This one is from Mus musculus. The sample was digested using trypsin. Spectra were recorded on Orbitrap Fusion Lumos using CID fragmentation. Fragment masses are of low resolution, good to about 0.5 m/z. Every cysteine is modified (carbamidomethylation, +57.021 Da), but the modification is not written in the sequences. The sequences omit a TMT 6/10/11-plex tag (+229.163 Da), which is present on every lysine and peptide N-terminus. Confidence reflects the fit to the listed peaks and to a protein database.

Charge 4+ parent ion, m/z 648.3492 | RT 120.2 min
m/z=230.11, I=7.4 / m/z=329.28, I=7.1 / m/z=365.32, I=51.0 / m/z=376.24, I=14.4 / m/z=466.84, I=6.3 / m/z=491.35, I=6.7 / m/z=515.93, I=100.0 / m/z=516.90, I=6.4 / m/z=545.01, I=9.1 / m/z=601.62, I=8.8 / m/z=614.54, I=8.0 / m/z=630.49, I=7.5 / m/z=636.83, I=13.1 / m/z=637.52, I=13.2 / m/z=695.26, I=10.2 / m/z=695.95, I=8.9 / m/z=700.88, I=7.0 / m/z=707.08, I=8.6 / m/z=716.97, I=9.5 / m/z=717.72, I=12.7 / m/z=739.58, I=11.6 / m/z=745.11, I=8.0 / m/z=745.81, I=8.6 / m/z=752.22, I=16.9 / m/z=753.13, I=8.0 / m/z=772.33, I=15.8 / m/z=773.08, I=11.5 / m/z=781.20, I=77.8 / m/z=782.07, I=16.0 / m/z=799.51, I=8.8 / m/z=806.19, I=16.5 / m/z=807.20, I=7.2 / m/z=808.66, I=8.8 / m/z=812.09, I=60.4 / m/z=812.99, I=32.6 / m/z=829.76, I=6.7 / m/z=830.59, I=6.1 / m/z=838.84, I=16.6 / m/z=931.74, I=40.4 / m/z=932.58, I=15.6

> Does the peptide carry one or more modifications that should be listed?
No.

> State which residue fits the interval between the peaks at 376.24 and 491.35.
It works out to 115.11, which fits aspartate (D) (residue mass 115.03).

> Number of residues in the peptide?
19 residues in total.

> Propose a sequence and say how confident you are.
#1 GNRGDSVDQCALIQSIRDK | very strong

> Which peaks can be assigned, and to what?
376.24,y1
491.35,y2
545.01,y7++
601.62,y8++
636.83,y9++
716.97,y10++
781.20,y11++
838.84,y12++
931.74,y14++
614.54,b4
365.32,b5++
515.93,b8++
695.26,b11++
752.22,b12++
808.66,b13++
700.88,b17+++
630.49,y3-NH3
799.51,b13-H2O++ or b6-NH3

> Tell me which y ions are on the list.
y1, y2, y7, y8, y9, y10, y11, y12 and y14.

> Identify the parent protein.
Collagen alpha-3(VI) chain (Col6a3, E9PWQ3), residues 2365 to 2383.

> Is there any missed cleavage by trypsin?
2 missed, following R3 and R17.

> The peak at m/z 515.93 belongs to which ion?
You are looking at b8++ at m/z 515.93, which corresponds to the first 8 residues (GNRGDSVD), charge 2+.